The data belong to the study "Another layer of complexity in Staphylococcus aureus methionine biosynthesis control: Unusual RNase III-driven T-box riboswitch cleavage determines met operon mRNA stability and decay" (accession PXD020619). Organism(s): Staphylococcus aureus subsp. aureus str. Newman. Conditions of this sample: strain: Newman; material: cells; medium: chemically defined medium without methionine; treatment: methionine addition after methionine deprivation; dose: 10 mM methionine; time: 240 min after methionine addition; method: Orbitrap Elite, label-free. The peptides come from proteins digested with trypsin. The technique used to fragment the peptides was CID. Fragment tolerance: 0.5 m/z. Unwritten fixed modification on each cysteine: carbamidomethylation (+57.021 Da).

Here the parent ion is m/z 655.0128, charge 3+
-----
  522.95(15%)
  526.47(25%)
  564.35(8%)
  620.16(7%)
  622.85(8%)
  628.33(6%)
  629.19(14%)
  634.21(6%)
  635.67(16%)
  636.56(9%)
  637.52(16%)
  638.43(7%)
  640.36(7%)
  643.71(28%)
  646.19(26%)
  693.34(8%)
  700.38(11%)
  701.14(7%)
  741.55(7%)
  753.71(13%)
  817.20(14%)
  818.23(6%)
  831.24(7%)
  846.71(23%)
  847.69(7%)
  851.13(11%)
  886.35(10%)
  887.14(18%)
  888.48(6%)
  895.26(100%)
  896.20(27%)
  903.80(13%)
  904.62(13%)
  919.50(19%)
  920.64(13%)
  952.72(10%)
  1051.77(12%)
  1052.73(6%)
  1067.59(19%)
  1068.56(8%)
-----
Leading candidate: RDGEVALFRPEENFKR (secure, 99%)
PTMs: none
Chemical formula: C86H135N27O26
Theoretical neutral mass: 1962.0072 Da
Error: +4.8 ppm
Species: Staphylococcus aureus
Explained peaks: 522.95 = b9²⁺; 564.35 = y4; 628.33 = b6; 693.34 = y5; 700.38 = b12²⁺; 741.55 = b7; 753.71 = y12²⁺; 831.24 = b14²⁺; 846.71 = y14²⁺; 888.48 = b8; 895.26 = b15²⁺; 919.50 = y7; 920.64 = y7 iso1